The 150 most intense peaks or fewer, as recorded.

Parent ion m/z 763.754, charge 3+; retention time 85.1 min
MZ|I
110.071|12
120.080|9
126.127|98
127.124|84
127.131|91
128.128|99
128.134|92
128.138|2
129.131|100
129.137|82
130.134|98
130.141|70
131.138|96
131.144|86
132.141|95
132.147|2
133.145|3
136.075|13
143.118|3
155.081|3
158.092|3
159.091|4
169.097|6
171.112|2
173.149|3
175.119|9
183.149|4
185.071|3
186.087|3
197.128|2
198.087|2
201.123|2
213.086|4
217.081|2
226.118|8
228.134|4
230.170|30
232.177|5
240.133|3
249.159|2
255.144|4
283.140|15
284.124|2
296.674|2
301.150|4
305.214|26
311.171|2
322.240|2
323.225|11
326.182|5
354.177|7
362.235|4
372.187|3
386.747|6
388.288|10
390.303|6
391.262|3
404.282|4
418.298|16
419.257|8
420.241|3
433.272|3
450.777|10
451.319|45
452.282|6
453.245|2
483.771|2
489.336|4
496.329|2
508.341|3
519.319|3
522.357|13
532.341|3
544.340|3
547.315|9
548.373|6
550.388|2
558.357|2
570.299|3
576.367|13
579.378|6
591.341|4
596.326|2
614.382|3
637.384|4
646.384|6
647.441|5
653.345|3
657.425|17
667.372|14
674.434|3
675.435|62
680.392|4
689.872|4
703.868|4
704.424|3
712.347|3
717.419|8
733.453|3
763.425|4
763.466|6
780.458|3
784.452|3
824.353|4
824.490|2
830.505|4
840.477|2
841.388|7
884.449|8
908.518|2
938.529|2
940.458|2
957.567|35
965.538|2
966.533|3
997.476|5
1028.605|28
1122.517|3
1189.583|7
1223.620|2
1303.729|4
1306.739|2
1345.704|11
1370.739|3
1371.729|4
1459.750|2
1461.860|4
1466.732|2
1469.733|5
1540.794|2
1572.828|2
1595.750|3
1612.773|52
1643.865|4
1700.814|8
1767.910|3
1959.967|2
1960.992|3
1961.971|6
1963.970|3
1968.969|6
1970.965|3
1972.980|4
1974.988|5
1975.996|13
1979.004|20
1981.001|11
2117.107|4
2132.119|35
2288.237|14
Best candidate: not identified
Precursor neutral mass: 2288.240 Da

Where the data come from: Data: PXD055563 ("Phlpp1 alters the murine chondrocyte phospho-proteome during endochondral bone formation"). Origin (species): Mus musculus. Protein digestion was performed with trypsin. Spectra from Orbitrap Fusion Lumos.